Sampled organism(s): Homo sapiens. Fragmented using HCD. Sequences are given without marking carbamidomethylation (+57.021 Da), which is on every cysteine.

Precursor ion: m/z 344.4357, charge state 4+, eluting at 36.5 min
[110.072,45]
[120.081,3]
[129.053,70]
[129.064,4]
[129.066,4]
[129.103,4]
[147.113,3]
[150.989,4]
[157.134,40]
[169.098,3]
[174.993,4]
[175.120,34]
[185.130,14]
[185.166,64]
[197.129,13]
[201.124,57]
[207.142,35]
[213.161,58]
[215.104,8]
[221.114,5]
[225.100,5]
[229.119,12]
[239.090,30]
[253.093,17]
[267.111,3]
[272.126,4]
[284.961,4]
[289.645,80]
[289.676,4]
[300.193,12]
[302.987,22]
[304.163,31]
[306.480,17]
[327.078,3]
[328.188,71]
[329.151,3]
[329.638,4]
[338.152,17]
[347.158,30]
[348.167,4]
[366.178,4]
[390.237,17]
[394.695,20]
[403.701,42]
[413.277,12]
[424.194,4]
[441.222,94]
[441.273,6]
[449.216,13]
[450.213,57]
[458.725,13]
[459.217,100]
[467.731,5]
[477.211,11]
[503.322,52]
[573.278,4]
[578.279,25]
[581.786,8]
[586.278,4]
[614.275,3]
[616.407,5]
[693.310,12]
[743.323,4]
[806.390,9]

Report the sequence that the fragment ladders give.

The neutral mass of the precursor (m/z 344.4357, 4+) is 1373.714 Da.

Starting from water plus a proton (19.018), the y series reads from the C-terminus:
y1 175.120: +156.102 = R
y2 304.163: +129.043 = E
y3 441.222: +137.059 = H
y4 578.279: +137.057 = H
y5 693.310: +115.031 = D
y6 806.390: +113.080 = L/I
From the end of the y ladder to the whole peptide (MH+): 568.33 = a gap, left open

Series: b; read from: N-terminus; start: a proton (1.007):
b2 213.161: +212.154 = a gap (could be L/I + V, in either order)
b3 328.188: +115.027 = D
b4 441.273: +113.085 = L/I

The complement of y 806.390 lies 128.07 from b 441.273: Q

Reading, N- to C-terminus: <gap 212.154>DLQLDHHER (unresolved stretches are given as masses). Each L may be isoleucine.

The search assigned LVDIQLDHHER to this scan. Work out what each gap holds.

The gap of 212.154 is LV, calculated 212.152.
Peptide mass: 1373.705 Da (calculated).

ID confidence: confident
Peak assignments:
  110.072 imm H
  175.120 y1
  185.166 a2
  201.124 DI-28 internal
  213.161 b2
  215.104 VD internal
  221.114 y3^2+
  225.100 DH-28 internal
  229.119 DI internal
  253.093 DH internal
  267.111 HE internal
  289.645 y4^2+
  300.193 a3
  304.163 y2
  328.188 b3
  338.152 y5-18^2+
  347.158 y5^2+
  366.178 LDH internal
  394.695 y6-18^2+
  403.701 y6^2+
  413.277 a4
  424.194 y3-17
  441.222 y3
  441.273 b4
  458.725 y7-18^2+
  459.217 y7-17^2+
  467.731 y7^2+
  573.278 y9-17^2+
  578.279 y4
  581.786 y9^2+
  693.310 y5
  806.390 y6